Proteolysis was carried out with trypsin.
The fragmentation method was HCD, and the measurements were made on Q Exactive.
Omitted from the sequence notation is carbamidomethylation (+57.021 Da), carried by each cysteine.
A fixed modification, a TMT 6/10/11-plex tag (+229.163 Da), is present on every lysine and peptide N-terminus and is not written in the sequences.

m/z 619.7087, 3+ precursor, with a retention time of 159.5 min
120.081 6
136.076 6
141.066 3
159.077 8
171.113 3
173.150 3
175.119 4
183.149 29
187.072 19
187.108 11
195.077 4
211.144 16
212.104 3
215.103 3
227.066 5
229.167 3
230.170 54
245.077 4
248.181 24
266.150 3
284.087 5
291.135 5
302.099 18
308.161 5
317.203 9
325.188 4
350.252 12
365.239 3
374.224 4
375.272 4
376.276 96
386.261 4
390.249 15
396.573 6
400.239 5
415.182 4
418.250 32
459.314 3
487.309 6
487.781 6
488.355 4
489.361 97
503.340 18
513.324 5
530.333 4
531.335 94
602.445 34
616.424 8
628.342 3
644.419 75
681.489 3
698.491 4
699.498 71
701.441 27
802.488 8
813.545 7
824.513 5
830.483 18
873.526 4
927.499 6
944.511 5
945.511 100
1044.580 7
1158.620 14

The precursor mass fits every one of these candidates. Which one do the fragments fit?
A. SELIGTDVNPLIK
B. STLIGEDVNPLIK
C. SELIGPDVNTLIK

B, i.e. STLIGEDVNPLIK. The counts of b and y ions that match are 11 for A, 15 for B and 4 for C.

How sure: 0.99
Ion assignments: 376.276 (y1+ +K), 489.361 (y2+ +I), 602.445 (y3+ +L), 699.498 (y4+ +P), 350.252 (y4++), 813.545 (y5+ +N), 317.203 (b1+ +S), 418.250 (b2+ +T), 531.335 (b3+ +L), 644.419 (b4+ +I), 701.441 (b5+ +G), 830.483 (b6+ +E), 945.511 (b7+ +D), 1044.580 (b8+ +V), 1158.620 (b9+ +N), 681.489 (y4-H2O+), 400.239 (b2-H2O+), 513.324 (b3-H2O+), 927.499 (b7-H2O+), 503.340 (a3+), 616.424 (a4+), 802.488 (a6+), 159.077 (int. GE-CO), 171.113 (int. IG), 183.149 (int. PL-CO), 187.072 (int. GE), 187.108 (int. DV-CO), 211.144 (int. PL), 212.104 (int. NP), 215.103 (int. DV), 227.066 (int. ED-H2O), 245.077 (int. ED), 284.087 (int. GED-H2O), 302.099 (int. GED), 325.188 (int. NPL), 415.182 (int. IGED), 230.170 (whole tag)